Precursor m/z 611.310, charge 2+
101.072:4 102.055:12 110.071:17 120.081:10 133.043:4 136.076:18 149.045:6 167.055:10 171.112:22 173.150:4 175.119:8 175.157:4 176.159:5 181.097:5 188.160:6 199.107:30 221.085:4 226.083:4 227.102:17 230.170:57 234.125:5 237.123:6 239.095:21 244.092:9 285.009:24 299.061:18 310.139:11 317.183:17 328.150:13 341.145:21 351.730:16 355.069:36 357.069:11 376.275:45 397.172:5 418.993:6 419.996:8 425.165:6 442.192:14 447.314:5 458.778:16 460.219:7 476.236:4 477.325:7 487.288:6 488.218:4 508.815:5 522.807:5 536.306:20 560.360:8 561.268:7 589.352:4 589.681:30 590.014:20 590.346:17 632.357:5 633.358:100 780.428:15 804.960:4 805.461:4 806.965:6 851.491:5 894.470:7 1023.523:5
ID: TPENFPC[Carbamidomethyl]K[TMT6plex], 99%
PTMs: carbamidomethylation on C7 and a TMT 6/10/11-plex tag on K8 | Elemental formula: C51[13C]4H85N12[15N]O16S | Calculated mass: 1220.6062 Da | Share of listed intensity explained: 46% | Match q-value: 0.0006 | Measured neutral mass: 1220.605 Da | Order not shown by the fragments: T1-P2
Annotation: 376.275 is y1; 536.306 is y2; 633.358 is y3; 780.428 is y4; 894.470 is y5; 199.107 is b2; 328.150 is b3; 442.192 is b4; 181.097 is b2-18; 310.139 is b3-18; 425.165 is b4-17; 171.112 is a2; 341.145 is PEN internal; 102.055 is Imm-E; 120.081 is Imm-F; 133.043 is Imm-C(cam); 230.170 is whole tag

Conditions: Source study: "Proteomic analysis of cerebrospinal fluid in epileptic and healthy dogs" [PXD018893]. Source species: Canis lupus familiaris. Conditions of this sample: material: cerebrospinal fluid. Proteolysis: trypsin. Instrument = Q Exactive Plus.